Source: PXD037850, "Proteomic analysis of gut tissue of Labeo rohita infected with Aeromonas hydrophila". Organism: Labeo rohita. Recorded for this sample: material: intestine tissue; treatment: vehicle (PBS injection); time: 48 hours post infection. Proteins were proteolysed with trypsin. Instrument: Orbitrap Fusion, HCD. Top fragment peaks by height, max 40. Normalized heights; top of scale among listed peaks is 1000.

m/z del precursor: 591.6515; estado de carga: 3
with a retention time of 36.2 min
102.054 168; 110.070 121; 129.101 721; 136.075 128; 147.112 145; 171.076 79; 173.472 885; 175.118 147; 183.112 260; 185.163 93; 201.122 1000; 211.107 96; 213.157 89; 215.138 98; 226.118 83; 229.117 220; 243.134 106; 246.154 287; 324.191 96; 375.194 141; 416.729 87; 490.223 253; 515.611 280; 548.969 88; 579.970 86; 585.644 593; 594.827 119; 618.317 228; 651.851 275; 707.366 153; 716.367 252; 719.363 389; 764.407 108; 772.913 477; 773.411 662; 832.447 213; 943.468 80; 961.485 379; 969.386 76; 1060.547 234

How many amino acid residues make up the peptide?
Residue count: 15.

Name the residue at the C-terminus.
Arginine, written R.

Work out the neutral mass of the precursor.
The neutral mass is 1771.933 Da, from (m/z − 1.00728) × 3.

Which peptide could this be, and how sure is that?
EVLENKVEITKDEAR
Reliability: 0.99

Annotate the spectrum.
{"175.118": "y1", "246.154": "y2", "375.194": "y3", "490.223": "y4", "618.317": "y5", "719.363": "y6", "832.447": "y7", "416.729": "y7(2+)", "961.485": "y8", "1060.547": "y9", "594.827": "y10(2+)", "651.851": "y11(2+)", "716.367": "y12(2+)", "772.913": "y13(2+)", "515.611": "y13(3+)", "229.117": "b2", "943.468": "y8-H2O", "707.366": "y12-H2O(2+)", "211.107": "b2-H2O", "324.191": "b3-H2O", "102.054": "a1", "201.122": "a2", "585.644": "p-H2O(3+)", "185.163": "internal-VL-CO", "213.157": "internal-VL", "215.138": "internal-IT", "243.134": "internal-LE", "773.411": "y13(2+)+i"}